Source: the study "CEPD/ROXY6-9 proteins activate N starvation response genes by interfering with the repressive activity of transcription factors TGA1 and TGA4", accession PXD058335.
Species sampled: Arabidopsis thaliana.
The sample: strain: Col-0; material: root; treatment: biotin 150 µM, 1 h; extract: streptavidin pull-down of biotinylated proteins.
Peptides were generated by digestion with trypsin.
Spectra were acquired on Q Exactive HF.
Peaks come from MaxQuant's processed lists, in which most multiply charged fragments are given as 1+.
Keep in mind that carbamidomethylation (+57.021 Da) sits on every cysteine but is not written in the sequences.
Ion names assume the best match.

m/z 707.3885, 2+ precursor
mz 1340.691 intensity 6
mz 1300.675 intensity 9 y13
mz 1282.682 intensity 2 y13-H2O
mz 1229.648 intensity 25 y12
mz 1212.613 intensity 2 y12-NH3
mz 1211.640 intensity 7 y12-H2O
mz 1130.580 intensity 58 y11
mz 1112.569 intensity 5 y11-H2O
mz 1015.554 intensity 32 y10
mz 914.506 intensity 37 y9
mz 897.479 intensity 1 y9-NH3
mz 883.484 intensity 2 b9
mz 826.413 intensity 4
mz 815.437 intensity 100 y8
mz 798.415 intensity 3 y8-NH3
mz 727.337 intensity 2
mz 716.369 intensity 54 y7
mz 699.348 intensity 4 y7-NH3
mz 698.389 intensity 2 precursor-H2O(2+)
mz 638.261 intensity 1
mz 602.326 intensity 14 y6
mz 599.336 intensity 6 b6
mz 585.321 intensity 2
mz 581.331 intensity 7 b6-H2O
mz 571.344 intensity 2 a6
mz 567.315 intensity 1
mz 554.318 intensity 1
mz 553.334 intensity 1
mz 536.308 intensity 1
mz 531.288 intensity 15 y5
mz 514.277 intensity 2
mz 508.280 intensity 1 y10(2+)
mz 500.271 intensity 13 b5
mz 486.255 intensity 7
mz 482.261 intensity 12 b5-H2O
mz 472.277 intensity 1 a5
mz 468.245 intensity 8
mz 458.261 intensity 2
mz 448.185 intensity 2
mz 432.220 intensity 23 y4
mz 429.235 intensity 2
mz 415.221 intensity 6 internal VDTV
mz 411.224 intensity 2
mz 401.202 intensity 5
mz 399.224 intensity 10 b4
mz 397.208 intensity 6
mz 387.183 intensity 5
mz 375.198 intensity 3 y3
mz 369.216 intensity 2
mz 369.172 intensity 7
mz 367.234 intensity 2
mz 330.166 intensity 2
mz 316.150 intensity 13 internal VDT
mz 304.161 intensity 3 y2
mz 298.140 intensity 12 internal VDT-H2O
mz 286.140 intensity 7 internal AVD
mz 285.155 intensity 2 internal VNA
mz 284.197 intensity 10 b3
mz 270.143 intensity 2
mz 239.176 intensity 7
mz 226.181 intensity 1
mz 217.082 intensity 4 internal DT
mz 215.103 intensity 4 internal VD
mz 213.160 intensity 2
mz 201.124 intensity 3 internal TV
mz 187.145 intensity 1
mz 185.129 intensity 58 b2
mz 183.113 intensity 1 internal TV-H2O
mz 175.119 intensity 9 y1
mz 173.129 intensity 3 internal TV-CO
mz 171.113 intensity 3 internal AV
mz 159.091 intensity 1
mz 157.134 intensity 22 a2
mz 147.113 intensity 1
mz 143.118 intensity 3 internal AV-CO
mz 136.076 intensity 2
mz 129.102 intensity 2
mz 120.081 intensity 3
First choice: IAVDTVVNAVGAER
Posterior probability: 0.99
Mods: none; Chemical formula: C60H104N18O21; Explained intensity: 86%; Cleavages seen: 13 of 13; Precursor neutral mass: 1412.762 Da; Stretches of unproven order: none